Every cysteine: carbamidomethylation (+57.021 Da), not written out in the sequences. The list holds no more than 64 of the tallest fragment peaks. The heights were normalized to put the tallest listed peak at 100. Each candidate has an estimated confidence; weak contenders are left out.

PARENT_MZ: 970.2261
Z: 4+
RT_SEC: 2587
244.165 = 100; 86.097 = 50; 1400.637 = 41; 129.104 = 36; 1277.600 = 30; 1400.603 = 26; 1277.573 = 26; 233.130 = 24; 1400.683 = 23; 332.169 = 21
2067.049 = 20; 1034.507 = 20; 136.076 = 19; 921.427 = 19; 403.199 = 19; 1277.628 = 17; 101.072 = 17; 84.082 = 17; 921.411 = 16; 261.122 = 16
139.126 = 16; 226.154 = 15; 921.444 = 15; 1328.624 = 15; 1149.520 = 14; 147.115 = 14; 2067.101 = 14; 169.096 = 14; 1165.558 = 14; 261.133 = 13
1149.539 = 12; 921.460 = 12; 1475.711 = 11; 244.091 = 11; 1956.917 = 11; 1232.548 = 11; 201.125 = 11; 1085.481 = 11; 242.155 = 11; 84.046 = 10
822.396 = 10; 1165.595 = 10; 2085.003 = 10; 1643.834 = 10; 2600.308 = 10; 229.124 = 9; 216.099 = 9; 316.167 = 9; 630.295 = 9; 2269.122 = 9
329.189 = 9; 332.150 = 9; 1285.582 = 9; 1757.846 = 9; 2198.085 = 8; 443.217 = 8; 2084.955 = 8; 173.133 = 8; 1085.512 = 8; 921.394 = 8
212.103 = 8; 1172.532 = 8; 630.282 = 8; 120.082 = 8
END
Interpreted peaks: 84.082 is imm. K-NH3; 86.097 is imm. L/I; 101.072 is imm. Q; 120.082 is imm. F; 136.076 is imm. Y; 147.115 is y1; 226.154 is y2-H2O; 244.091 is int(DGA); 244.165 is y2; 316.167 is int(PAF); 403.199 is int(PYAA); 630.295 is b12-H2O^2; 822.396 is y14^2; 921.427 is b9; 1034.507 is b10; 1149.539 is b11; 1165.558 is y10; 1277.600 is b12; 1328.624 is y11; 1400.683 is b26^2; 1475.711 is y12; 1757.846 is y15
First choice: YKTDLGDGAIDQPYAAIQSLNPAFYSDTFKDIDPK
Probability correct: 0.90
PTMs: none
Formula: C176H261N41O58
Theoretical neutral mass: 3876.8734 Da
Error: +0.5 ppm
Cleavages seen: 12 of 34
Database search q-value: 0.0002
Organism: Streptomyces globisporus
Order taken from the database: Y1-A9, P13-L20, P22-A23, D27-D33

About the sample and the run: The sample was taken from Streptomyces globisporus. Experimental condition: material: mycelium; setting: rhizosphere isolate of wild medicinal plants; medium: ISP-4 broth; time: 3 days growth; extract: intracellular proteins, tryptic digest. Cleaved with trypsin. Instrument used: TripleTOF 5600.